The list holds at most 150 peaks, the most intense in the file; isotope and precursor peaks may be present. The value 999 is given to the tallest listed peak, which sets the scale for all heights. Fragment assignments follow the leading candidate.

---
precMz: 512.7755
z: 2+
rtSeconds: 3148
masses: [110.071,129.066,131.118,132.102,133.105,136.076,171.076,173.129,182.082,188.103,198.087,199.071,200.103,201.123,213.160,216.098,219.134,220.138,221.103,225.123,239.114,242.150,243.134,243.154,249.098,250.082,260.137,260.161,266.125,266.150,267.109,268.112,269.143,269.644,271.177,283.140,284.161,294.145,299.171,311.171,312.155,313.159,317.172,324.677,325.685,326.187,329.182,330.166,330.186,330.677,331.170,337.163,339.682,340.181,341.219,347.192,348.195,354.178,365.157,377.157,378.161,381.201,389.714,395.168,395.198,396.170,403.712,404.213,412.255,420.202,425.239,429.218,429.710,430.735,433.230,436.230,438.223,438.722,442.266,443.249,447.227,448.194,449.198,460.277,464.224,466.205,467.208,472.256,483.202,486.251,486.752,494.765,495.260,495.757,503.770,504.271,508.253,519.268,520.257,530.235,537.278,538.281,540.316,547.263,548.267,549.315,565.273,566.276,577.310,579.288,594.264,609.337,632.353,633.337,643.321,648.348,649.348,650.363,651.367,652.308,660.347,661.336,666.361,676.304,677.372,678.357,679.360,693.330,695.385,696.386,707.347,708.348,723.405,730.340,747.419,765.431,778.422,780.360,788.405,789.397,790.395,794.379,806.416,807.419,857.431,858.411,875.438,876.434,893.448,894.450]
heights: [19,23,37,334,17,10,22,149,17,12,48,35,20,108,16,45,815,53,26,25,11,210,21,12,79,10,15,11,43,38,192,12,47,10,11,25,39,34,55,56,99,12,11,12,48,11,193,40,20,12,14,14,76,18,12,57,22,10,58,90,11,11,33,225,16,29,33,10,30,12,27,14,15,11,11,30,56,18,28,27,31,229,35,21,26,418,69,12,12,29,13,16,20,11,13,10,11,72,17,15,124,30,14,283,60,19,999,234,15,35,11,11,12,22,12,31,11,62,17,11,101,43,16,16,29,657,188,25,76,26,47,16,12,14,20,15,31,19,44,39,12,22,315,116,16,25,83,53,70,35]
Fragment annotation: y1 +L 132.102 | y2 +S 219.134 | y3 +Q 347.192 | y4 +L 460.277 | b2 +EH 267.109 | b3 +Q 395.168 | b4 +A 466.205 | b5 +V 565.273 | b5²⁺ 283.140 | b6 +L 678.357 | b6²⁺ 339.682 | b7 +Q 806.416 | b7²⁺ 403.712 | b8 +S 893.448 | b8²⁺ 447.227 | y2-H2O 201.123 | y3-H2O 329.182 | y3-NH3 330.166 | y4-H2O 442.266 | y4-NH3 443.249 | b2-H2O 249.098 | b3-H2O 377.157 | b4-H2O 448.194 | b5-H2O 547.263 | b6-H2O 660.347 | b6-NH3 661.336 | b6-H2O²⁺ 330.677 | b7-H2O 788.405 | b7-NH3 789.397 | b7-NH3²⁺ 395.198 | b8-H2O 875.438 | b8-H2O²⁺ 438.223 | a2 239.114 | a5 537.278 | a6 650.363 | a7 778.422 | precursor-H2O²⁺ 503.770 | int(QS-CO) 188.103 | int(QS-H2O) 198.087 | int(QA) 200.103 | int(VL) 213.160 | int(QS) 216.098 | int(LQ) 242.150 | int(HQ) 266.125 | int(QAV) 299.171 | int(HQA) 337.163 | int(VLQ) 341.219 | int(QAVL) 412.255 | int(HQAV) 436.230 | imm H 110.071 | y1 iso1 133.105 | y2 iso1 220.138 | int(LQ) iso1 243.154 | b2 iso1 268.112 | y3-H2O iso1 330.186 | y3-NH3 iso1 331.170 | b6²⁺ iso1 340.181 | y3 iso1 348.195 | b3-H2O iso1 378.161 | b3 iso1 396.170 | b7²⁺ iso1 404.213 | b8-H2O²⁺ iso1 438.722 | b4-H2O iso1 449.198 | b4 iso1 467.208 | precursor-H2O²⁺ iso1 504.271 | a5 iso1 538.281 | b5-H2O iso1 548.267 | b5 iso1 566.276 | a6 iso1 651.367 | b6 iso1 679.360 | b7-NH3 iso1 790.395 | b7 iso1 807.419 | b8-H2O iso1 876.434 | b8 iso1 894.450
Likeliest peptide: EHQAVLQSL
Conf.: near certain
Modifications: none
Molecular formula: C44H73N13O15
Error: +1.5 ppm
Explained intensity: 80%
Backbone bonds with an ion: 7 of 8
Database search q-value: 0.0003
Protein match: Kinesin light chain 4 (KLC4, Q9NSK0)
Location: 39-47
Observed mass: 1023.536 Da

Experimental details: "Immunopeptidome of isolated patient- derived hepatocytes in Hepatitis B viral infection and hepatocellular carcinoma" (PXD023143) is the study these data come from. Sample from Homo sapiens. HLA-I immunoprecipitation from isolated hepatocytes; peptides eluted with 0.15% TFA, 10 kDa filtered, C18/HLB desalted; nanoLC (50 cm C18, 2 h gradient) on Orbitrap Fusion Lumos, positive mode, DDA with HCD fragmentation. Sample details: extract: HLA-I bound peptides (immunoprecipitation). The peptides were analyzed without enzymatic digestion. Which instrument and fragmentation? Orbitrap Fusion Lumos and HCD.